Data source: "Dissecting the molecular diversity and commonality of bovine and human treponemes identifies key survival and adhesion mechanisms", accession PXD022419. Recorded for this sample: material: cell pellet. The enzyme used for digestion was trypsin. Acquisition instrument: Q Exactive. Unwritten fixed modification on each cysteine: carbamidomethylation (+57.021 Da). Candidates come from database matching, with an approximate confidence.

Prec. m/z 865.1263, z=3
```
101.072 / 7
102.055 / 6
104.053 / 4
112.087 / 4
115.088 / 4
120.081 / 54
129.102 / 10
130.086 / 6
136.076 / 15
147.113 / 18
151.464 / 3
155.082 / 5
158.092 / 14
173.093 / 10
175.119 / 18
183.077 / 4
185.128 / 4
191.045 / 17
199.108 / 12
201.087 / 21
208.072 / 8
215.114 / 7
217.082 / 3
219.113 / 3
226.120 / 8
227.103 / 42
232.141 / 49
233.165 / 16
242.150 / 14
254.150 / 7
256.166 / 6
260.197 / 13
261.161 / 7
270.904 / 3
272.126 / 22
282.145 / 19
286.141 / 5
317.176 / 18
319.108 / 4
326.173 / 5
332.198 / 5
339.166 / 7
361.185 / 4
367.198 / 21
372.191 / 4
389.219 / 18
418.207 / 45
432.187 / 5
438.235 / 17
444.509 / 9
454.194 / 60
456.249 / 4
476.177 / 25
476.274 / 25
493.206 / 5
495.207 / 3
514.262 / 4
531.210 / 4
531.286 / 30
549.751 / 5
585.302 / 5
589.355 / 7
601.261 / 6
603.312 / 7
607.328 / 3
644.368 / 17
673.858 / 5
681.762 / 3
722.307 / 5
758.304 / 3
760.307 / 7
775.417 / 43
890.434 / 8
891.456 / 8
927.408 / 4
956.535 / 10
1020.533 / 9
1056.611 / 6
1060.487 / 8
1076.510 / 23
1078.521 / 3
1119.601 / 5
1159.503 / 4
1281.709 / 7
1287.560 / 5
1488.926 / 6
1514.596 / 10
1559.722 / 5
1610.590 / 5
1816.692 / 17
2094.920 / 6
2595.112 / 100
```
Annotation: 147.113 (y1+) | 260.197 (y2+) | 476.274 (y4+) | 589.355 (y5+) | 1020.533 (y9+) | 1119.601 (y10+) | 201.087 (b2+) | 272.126 (b3+) | 456.249 (b5+) | 603.312 (b6+) | 129.102 (y1-H2O+) | 130.086 (y1-NH3+) | 956.535 (y9-CH4SO+) | 1281.709 (y12-CH4SO+) | 183.077 (b2-H2O+) | 367.198 (b4-H2O+) | 438.235 (b5-H2O+) | 585.302 (b6-H2O+) | 102.055 (a1+) | 173.093 (a2+) | 256.166 (internal AAL) | 286.141 (internal EVG) | 319.108 (internal GNM(+15.99)) | 326.173 (internal PEV) | 332.198 (internal LAF) | 389.219 (internal FLQ) | 101.072 (Q immonium) | 104.053 (M immonium) | 120.081 (F immonium)
Putative peptide: EAALAFLQFLGSPEVGNM(+15.99)LISELK
Chance of being right: 0.90
PTMs: oxidation on M18
Molecular formula: C118H189N27O36S
Calculated monoisotopic mass: 2592.3509 Da
Precursor mass error: +2.4 ppm
Explained intensity: 29%
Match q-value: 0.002
Protein match: Uncharacterized protein (HMPREF9195_01512, A0AA87NTU1)
Location: 317-340
Observed mass: 2592.357 Da